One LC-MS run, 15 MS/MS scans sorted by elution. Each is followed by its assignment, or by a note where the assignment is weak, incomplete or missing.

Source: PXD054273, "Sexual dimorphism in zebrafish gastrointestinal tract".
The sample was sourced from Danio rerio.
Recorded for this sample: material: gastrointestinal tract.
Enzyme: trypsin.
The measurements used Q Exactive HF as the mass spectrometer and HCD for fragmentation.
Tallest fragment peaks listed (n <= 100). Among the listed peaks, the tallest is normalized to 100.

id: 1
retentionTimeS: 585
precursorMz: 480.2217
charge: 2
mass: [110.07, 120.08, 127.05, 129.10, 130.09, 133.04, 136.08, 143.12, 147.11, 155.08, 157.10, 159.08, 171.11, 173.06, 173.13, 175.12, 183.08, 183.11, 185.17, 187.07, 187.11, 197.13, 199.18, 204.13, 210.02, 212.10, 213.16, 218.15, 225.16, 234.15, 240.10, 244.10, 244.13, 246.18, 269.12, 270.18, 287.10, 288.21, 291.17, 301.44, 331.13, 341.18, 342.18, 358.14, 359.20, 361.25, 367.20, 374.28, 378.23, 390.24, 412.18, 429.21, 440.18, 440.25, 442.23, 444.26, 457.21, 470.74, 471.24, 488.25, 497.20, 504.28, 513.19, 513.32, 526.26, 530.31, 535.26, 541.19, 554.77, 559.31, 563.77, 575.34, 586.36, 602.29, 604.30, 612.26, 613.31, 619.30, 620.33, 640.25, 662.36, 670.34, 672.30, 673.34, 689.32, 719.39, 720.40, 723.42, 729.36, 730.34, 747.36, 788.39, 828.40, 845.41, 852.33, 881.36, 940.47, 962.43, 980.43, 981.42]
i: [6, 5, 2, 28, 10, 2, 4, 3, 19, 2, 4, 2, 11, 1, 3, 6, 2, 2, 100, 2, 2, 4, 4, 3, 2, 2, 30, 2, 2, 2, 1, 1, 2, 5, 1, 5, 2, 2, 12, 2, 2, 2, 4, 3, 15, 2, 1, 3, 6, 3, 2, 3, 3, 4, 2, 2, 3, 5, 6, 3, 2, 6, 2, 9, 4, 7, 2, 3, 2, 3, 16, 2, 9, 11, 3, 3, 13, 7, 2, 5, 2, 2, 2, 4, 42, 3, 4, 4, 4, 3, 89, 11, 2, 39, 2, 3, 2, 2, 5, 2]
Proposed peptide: DGNC[Carbamidomethyl]PQLR [possible]
Peak labels: 513.32 y4 | 175.12 y1 | 673.34 y5 | 133.04 Imm-C(cam) | 288.21 y2 | 287.10 b3 | 173.06 b2
Another precursor seems to contribute: IGVSNEPSR (2+, m/z 479.75): 171.11 b2 | 270.18 b3 | 359.20 y3 | 488.25 y4 | 602.29 y5 | 689.32 y6 | 788.39 y7 | 845.41 y8

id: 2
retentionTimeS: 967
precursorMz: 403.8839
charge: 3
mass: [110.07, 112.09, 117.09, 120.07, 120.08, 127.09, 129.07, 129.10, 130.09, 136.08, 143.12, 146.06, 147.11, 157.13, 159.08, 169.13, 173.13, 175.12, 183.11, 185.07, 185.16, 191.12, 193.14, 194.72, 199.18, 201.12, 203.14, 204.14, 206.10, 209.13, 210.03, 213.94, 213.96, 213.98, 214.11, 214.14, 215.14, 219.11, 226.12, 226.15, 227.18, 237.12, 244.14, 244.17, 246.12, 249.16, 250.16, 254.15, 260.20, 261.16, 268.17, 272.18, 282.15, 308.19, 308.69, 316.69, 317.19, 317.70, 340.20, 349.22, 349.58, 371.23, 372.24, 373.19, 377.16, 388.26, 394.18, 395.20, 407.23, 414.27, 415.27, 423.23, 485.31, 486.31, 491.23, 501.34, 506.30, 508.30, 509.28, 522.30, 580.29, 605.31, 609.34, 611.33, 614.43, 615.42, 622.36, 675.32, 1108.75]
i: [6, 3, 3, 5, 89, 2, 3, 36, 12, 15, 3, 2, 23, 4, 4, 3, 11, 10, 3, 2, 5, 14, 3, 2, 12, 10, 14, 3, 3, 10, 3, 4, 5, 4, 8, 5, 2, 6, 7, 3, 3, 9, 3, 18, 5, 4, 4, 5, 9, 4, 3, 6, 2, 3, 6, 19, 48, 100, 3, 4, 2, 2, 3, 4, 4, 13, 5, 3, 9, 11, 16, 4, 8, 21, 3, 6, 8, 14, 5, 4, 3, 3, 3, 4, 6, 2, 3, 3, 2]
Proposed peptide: QHGAPPLTFNK [possible]
Peak labels: 120.08 Imm-F | 129.10 y1-H2O | 147.11 y1 | 130.09 y1-NH3 | 226.12 int(GAP) | 110.07 Imm-H | 509.28 y4 | 394.18 b4 | 246.12 b5++ | 377.16 b4-NH3 | 261.16 y2 | 491.23 b5 | 622.36 y5

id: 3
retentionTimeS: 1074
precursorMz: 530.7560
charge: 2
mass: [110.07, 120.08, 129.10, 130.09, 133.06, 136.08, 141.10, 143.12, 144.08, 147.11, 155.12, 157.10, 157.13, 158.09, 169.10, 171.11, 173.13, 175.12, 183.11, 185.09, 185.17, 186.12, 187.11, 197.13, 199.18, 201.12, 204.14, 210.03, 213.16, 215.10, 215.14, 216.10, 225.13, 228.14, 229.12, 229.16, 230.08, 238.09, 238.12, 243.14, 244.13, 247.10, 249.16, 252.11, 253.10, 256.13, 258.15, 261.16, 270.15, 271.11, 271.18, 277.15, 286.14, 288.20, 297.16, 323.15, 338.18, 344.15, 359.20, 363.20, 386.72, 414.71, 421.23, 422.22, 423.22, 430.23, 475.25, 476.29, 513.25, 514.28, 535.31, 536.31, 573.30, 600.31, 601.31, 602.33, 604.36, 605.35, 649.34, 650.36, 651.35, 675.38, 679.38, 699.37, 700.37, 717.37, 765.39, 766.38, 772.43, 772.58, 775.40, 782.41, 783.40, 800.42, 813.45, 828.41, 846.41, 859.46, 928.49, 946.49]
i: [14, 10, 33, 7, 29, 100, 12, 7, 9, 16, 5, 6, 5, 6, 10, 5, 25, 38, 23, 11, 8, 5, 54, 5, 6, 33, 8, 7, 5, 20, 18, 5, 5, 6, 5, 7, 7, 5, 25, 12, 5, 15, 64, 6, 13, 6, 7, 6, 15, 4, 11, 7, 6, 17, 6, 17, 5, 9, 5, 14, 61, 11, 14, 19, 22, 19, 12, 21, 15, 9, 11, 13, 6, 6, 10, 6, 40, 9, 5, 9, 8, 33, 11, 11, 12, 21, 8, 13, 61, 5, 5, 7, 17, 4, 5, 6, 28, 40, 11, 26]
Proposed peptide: DVELEHYR [likely]
Peak labels: 136.08 Imm-Y | 187.11 a2 | 175.12 y1 | 846.41 y6 | 717.37 y5 | 215.10 b2 | 110.07 Imm-H | 475.25 y3 | 414.71 y6-H2O++ | 344.15 b3 | 158.09 y1-NH3 | 828.41 y6-H2O | 338.18 y2
Another precursor seems to contribute: LSSPAQLTSR (2+, m/z 530.29): 201.12 b2 | 363.20 y3 | 476.29 y4 | 675.38 y6 | 772.43 y7 | 859.46 y8 | 946.49 y9

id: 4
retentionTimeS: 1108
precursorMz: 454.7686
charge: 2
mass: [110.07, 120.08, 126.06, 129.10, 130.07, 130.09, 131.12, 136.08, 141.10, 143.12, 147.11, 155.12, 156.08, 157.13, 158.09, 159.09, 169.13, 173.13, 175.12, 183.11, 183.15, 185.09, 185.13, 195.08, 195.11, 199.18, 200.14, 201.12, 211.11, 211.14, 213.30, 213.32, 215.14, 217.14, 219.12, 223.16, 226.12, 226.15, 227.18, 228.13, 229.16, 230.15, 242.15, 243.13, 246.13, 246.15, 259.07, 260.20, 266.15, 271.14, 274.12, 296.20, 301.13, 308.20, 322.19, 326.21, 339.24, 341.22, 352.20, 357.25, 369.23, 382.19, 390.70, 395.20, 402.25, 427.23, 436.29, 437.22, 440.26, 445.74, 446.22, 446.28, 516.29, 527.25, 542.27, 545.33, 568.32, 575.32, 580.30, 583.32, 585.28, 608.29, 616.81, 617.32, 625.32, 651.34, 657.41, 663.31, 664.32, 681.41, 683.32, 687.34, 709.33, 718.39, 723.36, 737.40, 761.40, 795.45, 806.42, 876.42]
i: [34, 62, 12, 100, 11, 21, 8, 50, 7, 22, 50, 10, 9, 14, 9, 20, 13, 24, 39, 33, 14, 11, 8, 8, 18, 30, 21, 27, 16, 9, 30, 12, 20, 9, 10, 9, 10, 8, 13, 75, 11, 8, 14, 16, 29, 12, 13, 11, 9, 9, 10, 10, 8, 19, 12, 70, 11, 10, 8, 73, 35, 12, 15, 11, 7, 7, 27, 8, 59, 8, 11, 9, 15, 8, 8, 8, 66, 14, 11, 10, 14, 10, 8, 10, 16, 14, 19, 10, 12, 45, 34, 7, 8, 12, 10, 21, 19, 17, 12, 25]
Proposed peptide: INLHQVGK [possible]
Peak labels: 129.10 y1-H2O | 228.13 b2 | 568.32 y5 | 147.11 y1 | 681.41 y6 | 110.07 Imm-H | 130.09 y1-NH3 | 200.14 a2 | 795.45 y7 | 211.11 b2-NH3 | 341.22 b3

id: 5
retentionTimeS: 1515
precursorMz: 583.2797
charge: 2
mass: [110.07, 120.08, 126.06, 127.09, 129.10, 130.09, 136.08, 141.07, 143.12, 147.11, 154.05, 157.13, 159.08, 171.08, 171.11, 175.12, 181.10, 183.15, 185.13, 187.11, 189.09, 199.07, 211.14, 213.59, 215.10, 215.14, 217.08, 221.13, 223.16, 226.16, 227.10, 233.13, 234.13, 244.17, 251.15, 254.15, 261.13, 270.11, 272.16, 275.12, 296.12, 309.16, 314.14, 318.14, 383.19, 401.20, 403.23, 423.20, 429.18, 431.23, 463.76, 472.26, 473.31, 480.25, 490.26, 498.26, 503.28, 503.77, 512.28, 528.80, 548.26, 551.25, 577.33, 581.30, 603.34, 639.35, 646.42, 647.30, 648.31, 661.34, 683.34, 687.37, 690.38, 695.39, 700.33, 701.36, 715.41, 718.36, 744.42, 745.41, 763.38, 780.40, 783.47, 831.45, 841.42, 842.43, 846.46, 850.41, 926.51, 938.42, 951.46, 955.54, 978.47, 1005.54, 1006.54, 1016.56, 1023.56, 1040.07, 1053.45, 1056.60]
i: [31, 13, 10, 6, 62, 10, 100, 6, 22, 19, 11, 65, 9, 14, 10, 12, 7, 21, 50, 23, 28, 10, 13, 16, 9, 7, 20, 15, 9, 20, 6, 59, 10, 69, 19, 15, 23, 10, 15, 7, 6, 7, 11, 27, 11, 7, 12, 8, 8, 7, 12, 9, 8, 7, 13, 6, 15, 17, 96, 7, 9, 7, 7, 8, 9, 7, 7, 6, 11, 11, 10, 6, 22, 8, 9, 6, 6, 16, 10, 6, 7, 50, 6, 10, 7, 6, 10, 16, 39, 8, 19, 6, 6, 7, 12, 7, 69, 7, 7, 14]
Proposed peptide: DVTC[Carbamidomethyl]SLTVDR [probable]
Peak labels: 187.11 a2 | 690.38 y6 | 951.46 y8 | 850.41 y7 | 490.26 y4 | 175.12 y1 | 603.34 y5 | 215.10 b2
Another precursor seems to contribute: LASEPYGITTAHHLGKPLPPNNQTKPK (5+, m/z 582.72): 147.11 y1 | 185.13 b2 | 244.17 y2 | 272.16 b3 | 401.20 b4 | 498.26 b5 | 715.41 y6 | 926.51 y8 | 1023.56 y9

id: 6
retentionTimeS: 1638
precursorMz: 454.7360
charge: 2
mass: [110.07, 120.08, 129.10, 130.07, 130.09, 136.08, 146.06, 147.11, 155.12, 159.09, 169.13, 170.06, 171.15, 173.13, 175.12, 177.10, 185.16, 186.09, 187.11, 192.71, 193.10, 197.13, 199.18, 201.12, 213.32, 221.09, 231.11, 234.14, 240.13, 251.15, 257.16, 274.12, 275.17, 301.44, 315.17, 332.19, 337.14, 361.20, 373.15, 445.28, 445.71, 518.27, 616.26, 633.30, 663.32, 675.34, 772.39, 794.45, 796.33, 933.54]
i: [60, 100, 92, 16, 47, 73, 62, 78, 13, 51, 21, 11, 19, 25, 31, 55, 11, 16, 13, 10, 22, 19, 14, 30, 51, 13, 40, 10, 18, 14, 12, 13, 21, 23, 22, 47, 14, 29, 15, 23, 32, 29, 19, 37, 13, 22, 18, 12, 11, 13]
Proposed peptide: KFDWGQK [probable]
Peak labels: 120.08 Imm-F | 129.10 y1-H2O | 147.11 y1 | 159.09 Imm-W | 130.09 y1-NH3 | 332.19 y3 | 633.30 y5 | 518.27 y4 | 315.17 y3-NH3 | 275.17 y2 | 257.16 y2-H2O

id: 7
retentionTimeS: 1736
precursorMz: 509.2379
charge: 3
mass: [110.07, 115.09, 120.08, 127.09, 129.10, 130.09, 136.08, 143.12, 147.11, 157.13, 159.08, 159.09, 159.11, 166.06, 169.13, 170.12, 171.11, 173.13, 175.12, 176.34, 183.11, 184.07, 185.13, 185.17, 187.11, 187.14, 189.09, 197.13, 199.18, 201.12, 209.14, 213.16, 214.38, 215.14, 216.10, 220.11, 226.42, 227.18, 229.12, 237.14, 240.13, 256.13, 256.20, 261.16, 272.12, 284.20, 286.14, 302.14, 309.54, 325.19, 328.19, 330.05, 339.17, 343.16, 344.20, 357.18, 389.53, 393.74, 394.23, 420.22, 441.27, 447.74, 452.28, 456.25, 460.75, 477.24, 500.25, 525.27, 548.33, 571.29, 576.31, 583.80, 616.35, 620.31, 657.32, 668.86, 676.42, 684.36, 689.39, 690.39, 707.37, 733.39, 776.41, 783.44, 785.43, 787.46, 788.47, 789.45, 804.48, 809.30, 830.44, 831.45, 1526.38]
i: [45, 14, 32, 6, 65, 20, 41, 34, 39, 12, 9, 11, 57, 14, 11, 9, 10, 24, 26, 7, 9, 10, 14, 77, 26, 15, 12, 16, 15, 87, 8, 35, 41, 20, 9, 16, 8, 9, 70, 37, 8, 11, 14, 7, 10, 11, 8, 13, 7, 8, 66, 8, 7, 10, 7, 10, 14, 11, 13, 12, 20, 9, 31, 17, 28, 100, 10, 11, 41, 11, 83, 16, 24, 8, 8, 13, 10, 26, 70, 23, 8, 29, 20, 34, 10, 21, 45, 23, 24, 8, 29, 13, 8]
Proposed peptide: not identified

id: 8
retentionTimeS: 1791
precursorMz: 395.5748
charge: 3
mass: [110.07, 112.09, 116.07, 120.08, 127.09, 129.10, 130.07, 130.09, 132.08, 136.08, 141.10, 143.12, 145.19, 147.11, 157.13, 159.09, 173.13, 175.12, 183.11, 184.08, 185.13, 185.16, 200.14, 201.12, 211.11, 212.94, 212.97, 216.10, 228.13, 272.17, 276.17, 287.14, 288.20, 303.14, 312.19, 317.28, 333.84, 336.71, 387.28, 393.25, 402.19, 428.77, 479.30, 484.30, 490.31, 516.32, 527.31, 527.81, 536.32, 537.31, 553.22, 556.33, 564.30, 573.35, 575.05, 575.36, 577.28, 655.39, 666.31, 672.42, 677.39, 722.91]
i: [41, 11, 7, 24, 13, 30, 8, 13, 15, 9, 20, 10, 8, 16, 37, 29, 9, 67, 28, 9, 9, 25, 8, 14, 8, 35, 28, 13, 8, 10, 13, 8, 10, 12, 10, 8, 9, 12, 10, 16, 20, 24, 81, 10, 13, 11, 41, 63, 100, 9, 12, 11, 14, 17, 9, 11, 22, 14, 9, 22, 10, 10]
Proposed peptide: INTALVELRR [confident]
Peak labels: 536.32 y9++ | 479.30 y8++ | 175.12 y1 | 527.81 y9-NH3++ | 527.31 y9-H2O++ | 157.13 int(AL-CO) | 428.77 y7++ | 672.42 y5 | 573.35 y4 | 393.25 y6++ | 655.39 y5-NH3 | 216.10 int(NT) | 336.71 y5++ | 112.09 Imm-R-NH3 | 556.33 y4-NH3 | 185.13 int(AL) | 228.13 b2 | 200.14 a2 | 211.11 b2-NH3 | 287.14 int(NTA)

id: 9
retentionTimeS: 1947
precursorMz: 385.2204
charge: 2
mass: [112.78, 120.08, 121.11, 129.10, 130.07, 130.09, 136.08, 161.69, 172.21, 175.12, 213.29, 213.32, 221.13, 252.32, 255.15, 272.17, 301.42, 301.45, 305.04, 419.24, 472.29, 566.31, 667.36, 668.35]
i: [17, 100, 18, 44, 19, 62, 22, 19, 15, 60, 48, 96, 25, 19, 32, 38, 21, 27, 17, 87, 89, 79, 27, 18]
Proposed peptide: no peptide assigned

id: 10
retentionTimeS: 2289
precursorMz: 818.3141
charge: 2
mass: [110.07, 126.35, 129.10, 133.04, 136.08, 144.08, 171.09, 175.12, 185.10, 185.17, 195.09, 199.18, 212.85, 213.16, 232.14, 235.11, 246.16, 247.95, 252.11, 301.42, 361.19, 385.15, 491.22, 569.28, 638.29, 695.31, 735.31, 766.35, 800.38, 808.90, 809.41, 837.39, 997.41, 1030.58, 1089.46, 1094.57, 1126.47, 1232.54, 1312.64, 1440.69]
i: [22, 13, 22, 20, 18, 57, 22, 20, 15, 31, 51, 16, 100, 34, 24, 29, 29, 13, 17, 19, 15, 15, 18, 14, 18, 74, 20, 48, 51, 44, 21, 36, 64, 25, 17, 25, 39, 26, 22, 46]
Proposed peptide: YASSSSGGESSC[Carbamidomethyl]DEGR [unlikely]
Peak labels: 235.11 b2 | 232.14 y2 | 175.12 y1 | 133.04 Imm-C(cam) | 136.08 Imm-Y | 361.19 y3

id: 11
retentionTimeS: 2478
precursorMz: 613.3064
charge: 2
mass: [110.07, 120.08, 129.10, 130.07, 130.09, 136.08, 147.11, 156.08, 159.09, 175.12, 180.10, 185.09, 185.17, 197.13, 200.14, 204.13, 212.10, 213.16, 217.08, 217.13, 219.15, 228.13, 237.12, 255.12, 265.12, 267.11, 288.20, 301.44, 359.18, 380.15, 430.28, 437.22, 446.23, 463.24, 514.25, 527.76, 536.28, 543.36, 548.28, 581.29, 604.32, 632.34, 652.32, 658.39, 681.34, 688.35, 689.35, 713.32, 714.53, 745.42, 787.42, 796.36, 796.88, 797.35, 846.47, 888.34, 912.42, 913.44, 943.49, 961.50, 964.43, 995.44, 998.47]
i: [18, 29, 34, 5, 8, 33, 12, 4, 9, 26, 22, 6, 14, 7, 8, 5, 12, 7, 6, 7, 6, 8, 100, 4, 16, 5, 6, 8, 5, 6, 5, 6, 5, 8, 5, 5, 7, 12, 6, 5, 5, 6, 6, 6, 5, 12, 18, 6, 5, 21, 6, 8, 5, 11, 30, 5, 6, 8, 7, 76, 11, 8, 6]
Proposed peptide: YTDTELERAK [likely]
Peak labels: 237.12 a2 | 961.50 y8 | 129.10 y1-H2O | 136.08 Imm-Y | 846.47 y7 | 745.42 y6 | 265.12 b2 | 147.11 y1 | 200.14 y2-H2O | 130.09 y1-NH3 | 943.49 y8-H2O | 380.15 b3

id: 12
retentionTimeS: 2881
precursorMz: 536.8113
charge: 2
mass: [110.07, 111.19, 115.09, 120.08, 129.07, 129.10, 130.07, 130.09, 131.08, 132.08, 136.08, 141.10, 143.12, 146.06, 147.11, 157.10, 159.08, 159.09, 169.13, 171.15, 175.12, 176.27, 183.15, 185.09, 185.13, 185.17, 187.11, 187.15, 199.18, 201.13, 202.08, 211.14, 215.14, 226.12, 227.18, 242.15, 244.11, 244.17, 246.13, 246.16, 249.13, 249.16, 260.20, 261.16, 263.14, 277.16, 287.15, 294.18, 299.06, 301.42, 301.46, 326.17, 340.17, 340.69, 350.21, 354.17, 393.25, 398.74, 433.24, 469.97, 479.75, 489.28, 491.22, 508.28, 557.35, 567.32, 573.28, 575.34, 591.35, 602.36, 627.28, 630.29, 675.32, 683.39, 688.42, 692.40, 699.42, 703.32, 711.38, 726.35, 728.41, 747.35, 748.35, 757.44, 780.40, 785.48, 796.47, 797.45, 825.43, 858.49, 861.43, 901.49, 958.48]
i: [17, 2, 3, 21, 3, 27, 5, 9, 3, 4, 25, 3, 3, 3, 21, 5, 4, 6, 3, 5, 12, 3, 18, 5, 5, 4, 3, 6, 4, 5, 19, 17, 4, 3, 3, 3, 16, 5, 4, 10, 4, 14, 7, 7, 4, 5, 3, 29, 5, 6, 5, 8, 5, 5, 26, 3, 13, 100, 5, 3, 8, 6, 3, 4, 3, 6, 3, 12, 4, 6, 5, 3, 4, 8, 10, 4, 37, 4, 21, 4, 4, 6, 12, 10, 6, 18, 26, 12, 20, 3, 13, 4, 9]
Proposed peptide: LYPPLSNIR [likely]
Peak labels: 398.74 y7++ | 699.42 y6 | 796.47 y7 | 350.21 y6++ | 136.08 Imm-Y | 249.16 a2 | 175.12 y1 | 489.28 y4 | 602.36 y5 | 277.16 b2

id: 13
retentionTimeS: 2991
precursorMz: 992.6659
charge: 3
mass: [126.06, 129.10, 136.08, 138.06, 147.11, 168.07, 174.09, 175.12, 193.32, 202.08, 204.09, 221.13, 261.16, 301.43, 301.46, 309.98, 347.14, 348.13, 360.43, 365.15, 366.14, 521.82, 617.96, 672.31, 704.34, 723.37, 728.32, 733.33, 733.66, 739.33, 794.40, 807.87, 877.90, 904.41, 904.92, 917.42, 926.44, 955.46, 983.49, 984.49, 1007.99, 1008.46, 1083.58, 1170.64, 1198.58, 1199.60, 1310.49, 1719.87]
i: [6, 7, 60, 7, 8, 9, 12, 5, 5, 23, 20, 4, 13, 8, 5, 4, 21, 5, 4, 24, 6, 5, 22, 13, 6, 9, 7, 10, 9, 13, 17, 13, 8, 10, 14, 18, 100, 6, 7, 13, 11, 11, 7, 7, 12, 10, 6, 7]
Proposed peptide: unidentified

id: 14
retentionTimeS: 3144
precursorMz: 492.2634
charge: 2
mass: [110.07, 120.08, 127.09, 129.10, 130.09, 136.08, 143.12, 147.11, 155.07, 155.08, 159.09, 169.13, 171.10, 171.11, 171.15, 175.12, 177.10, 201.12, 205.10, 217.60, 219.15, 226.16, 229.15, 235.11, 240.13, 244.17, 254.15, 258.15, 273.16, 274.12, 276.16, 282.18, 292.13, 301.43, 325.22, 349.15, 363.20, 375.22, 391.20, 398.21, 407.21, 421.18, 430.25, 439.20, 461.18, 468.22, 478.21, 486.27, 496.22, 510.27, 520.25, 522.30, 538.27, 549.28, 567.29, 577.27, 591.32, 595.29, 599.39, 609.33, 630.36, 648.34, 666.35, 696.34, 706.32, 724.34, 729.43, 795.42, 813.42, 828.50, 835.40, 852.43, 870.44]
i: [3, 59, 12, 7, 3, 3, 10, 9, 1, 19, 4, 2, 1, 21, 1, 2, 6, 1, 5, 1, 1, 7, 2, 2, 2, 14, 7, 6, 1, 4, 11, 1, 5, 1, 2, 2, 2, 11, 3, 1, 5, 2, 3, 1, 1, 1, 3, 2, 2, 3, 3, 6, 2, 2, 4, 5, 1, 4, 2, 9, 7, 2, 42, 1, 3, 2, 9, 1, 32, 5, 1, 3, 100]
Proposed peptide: IGFGSFVEK [confident]
Peak labels: 870.44 y8 | 120.08 Imm-F | 666.35 y6 | 813.42 y7 | 171.11 b2 | 276.16 y2 | 375.22 y3 | 143.12 a2 | 609.33 y5 | 147.11 y1 | 129.10 y1-H2O | 258.15 y2-H2O | 522.30 y4 | 177.10 int(GF-CO) | 407.21 y7++ | 292.13 int(FGS) | 205.10 int(GF) | 274.12 int(FGS-H2O) | 130.09 y1-NH3 | 391.20 int(GSFV) | 852.43 y8-H2O | 235.11 int(SF) | 648.34 y6-H2O | 349.15 int(GFGS) | 398.21 y7-H2O++ | 591.32 y5-H2O | 439.20 int(FGSF)
Another precursor seems to contribute: GPVVSLWPK (2+, m/z 491.79): 155.08 b2 | 244.17 y2 | 254.15 b3 | 430.25 y3 | 630.36 y5 | 729.43 y6 | 828.50 y7

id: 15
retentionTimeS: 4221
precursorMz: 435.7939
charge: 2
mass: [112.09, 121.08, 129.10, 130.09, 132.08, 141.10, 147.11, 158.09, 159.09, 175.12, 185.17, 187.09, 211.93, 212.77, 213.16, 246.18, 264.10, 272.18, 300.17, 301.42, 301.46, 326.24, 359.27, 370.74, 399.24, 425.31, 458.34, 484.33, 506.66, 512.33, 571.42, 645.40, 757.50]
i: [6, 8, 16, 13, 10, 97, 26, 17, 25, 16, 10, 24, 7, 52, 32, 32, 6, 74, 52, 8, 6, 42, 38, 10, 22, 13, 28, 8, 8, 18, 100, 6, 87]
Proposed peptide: IWLVLVK [confident]
Peak labels: 571.42 y5 | 757.50 y6 | 272.18 a2 | 300.17 b2 | 326.24 int(LVL) | 359.27 y3 | 213.16 int(LV) | 246.18 y2 | 458.34 y4 | 147.11 y1 | 159.09 Imm-W | 399.24 int(WLV) | 512.33 b4 | 129.10 y1-H2O | 130.09 y1-NH3 | 425.31 int(LVLV) | 185.17 int(LV-CO) | 370.74 y6-NH3++ | 484.33 a4